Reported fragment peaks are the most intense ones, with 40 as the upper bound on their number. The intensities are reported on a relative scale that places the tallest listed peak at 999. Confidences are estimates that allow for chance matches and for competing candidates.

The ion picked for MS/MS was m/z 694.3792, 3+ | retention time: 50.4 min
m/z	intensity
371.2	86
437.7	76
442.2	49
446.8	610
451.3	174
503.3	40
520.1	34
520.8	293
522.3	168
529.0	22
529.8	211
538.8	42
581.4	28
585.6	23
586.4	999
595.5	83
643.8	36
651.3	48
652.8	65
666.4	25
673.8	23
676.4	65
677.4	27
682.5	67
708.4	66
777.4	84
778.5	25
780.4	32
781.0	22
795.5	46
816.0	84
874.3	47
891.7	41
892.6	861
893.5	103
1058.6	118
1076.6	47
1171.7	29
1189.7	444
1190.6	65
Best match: (tmtpro)-VDEEPTTLPSGEAK(tmtpro)
Reliability: 0.99
Modifications: a TMTpro tag on the N-terminus and a TMTpro tag on K14
Molecular formula: C78[13C]14H151N17[15N]4O32
Precursor error: -1.3 ppm
Share of listed intensity explained: 81%
Bonds covered: 8 of 13
Residues whose order the peaks leave open: V1-E4, P5-T7
Ions assigned:
- y6 2+, 446.8
- y1, 451.3
- y7 2+, 503.3
- y2, 522.3
- b7-H2O 2+, 529.8
- b7 2+, 538.8
- b8-H2O 2+, 586.4
- b8 2+ or y9-H2O 2+, 595.5
- y3, 651.3
- y4, 708.4
- b4, 777.4
- b12 2+, 780.4
- y5, 795.5
- b13 2+, 816.0
- y6, 892.6
- y6 isotope, 893.5
- b7-H2O, 1058.6
- b7, 1076.6
- b8-H2O, 1171.7
- b8, 1189.7
- b8 isotope, 1190.6

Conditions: Material from Homo sapiens was analysed. Proteome integral solubility alteration (PISA) thermal stability assays were used to find proteins whose thermostability changes with calcium, across human cell lysate, yeast lysate and mouse mitochondria. In these runs, HEK293T lysates treated with EGTA, calcium, magnesium or calcium plus magnesium were heated over a 42-62 °C gradient, and the soluble fractions were TMTpro-multiplexed and fractionated. The sample: strain: HEK293T; material: cell lysate, soluble fraction after heating; treatment: thermal gradient 42-62 °C (PISA); fraction: 3. The digesting enzyme was trypsin. Instrument: Orbitrap Eclipse, CID. Low-resolution MS/MS; allow 0.5 m/z on fragment masses.